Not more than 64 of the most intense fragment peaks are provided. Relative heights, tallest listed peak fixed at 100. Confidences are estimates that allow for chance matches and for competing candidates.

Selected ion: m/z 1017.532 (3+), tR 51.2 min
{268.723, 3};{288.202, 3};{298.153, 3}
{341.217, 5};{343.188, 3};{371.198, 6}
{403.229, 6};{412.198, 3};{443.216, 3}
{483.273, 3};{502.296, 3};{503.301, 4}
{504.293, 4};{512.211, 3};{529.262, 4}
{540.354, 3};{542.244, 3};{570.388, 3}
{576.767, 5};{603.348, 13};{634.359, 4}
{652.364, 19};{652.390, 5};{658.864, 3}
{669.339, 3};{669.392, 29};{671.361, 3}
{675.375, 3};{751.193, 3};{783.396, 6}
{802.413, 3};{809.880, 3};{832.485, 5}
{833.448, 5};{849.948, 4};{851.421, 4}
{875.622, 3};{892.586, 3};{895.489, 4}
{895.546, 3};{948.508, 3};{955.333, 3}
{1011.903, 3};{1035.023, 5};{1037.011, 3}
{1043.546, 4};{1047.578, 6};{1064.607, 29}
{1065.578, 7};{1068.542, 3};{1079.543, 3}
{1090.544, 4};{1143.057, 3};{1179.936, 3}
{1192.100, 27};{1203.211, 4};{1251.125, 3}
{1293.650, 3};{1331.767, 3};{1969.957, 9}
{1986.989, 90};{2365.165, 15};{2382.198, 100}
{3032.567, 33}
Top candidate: NLLNTLPQAVPGITSNVNNGSNGTATVDLR
Confidence in the match: 90%
Modified residues: none
Monoisotopic mass: 3049.5792 Da
Bonds covered: 10 of 29
Source protein: TonB-dependent receptor (CCNA_02910, A0A0H3CBS1)
Position in protein: 77-106
Organism: Caulobacter vibrioides
Precursor neutral mass: 3049.574 Da
Specificity: one end was not made by the enzyme
Order not shown by the fragments: N1-L3, N4-L6, P7-V10, P11-I13, S15-N19, G20-A25, L29-R30
Annotated peaks: 288.20 is y2 +LR | 403.23 is y3 +D | 502.30 is y4 +V | 603.35 is y5 +T | 1090.54 is y11 | 809.88 is y16++ | 1986.99 is y20 | 2382.20 is y24 | 341.22 is b3 +NLL | 669.39 is b6 +NTL | 1064.61 is b10 | 1331.77 is b13 +PGI | 1969.96 is y20-NH3 | 1035.02 is y21-NH3++ | 2365.17 is y24-NH3 | 652.36 is b6-NH3 | 948.51 is b9-NH3 | 1047.58 is b10-NH3

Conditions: Origin (species): Caulobacter vibrioides NA1000. Recorded for this sample: strain: NA1000; medium: PYE. Cleaved with trypsin. The data come from timsTOF Pro.